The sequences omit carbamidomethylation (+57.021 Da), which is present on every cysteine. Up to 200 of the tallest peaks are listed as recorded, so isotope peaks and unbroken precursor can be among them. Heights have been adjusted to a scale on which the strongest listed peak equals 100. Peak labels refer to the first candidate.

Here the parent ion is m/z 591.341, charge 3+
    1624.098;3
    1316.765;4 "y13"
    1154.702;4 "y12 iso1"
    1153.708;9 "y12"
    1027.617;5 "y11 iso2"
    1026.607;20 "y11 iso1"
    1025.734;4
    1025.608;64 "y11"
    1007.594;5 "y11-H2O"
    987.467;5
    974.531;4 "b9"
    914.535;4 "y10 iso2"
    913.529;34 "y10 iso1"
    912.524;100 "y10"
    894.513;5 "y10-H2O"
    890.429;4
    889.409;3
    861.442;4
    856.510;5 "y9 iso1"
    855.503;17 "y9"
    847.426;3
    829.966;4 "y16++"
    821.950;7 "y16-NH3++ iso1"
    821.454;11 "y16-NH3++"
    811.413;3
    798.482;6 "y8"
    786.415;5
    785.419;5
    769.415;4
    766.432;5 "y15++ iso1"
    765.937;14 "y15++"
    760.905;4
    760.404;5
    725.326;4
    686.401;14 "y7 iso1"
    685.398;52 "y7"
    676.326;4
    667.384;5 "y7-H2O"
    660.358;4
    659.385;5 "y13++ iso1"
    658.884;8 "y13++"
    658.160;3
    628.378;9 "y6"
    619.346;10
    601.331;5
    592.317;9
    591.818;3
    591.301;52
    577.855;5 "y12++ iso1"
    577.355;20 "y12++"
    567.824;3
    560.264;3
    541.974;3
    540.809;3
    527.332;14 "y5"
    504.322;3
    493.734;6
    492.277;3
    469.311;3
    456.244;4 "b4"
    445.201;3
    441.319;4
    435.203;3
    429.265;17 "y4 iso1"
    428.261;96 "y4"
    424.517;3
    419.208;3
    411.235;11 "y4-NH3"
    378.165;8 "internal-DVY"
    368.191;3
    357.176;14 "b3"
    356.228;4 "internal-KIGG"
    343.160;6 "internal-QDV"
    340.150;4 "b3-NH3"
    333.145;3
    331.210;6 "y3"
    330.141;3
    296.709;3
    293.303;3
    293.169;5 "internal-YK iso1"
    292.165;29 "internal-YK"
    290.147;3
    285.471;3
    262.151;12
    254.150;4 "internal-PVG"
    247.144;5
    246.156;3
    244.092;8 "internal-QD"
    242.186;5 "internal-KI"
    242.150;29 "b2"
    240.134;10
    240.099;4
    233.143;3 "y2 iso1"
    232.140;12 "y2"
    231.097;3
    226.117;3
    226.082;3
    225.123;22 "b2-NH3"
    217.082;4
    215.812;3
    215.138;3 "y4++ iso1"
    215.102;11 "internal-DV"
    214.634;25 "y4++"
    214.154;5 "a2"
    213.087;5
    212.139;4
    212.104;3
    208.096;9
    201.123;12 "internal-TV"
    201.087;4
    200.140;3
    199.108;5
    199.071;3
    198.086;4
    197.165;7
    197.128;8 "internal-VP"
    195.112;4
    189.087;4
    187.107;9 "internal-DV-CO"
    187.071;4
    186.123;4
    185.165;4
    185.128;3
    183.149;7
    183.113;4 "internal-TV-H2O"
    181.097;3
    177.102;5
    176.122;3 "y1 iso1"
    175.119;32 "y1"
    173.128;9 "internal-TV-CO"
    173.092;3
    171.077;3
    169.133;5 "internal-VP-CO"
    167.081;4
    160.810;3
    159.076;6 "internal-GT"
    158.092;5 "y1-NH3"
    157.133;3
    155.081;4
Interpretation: LQDVYKIGGIGTVPVGR
Match confidence: almost certain, 99%
Calculated monoisotopic mass: 1770.9992 Da; Backbone bonds with an ion: 16 of 16; Neutral mass: 1771.001 Da; Specificity: one end was not made by the enzyme

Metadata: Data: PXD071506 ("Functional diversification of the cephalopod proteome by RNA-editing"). Species in the dataset: Homo sapiens and Doryteuthis pealeii. Protease for the digest: trypsin. The instrument was Orbitrap Exploris 480, and the fragmentation method was HCD.